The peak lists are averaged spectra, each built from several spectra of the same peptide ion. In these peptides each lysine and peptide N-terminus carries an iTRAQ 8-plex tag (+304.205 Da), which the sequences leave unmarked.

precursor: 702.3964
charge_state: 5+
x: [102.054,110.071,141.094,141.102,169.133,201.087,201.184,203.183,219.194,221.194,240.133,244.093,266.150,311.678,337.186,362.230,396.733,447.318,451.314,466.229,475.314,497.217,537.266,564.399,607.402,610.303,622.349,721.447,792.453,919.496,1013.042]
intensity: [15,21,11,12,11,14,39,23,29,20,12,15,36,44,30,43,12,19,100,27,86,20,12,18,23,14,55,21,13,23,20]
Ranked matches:
- GIM[+15.9949]LGADQPVILHMLDIPPAAEALNGVK	90%
Molecular formula: C143[13C]14H263N39[15N]2O44S2
Calculated monoisotopic mass: 3506.9454 Da
Bond coverage: 8 of 27
Source protein: Malate dehydrogenase 1, cytoplasmic (MDH1, P93819)
Organism: Arabidopsis thaliana
Peak annotations:
mz,ion
102.054,immonium E
110.071,immonium H
201.087,internal-AE
240.133,internal-PAA
244.093,internal-DQ
266.150,internal-PPA
337.186,internal-PPAA
362.230,b1
447.318,a2
451.314,y1
466.229,internal-PPAAE
475.314,b2
497.217,internal-HMLD
537.266,internal-PPAAEA
607.402,y3
622.349,b3
721.447,y4
792.453,b5
1013.042,b16²⁺

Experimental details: Sample species: Arabidopsis thaliana. Fragmentation was done with HCD.